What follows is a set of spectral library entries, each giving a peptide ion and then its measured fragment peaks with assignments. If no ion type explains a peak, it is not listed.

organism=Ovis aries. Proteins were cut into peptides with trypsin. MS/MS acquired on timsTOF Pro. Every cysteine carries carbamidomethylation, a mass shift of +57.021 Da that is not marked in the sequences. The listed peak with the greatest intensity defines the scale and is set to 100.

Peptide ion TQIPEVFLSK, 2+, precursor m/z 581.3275
230.115 36 b2+
340.186 6 int(IPE)
343.197 10 b3+
410.238 5 y7++
494.297 17 y4+
586.323 12 int(PEVFL)
593.367 6 y5+
668.374 8 b6+
722.413 12 y6+
819.462 100 y7+
932.539 16 y8+
ID confidence: secure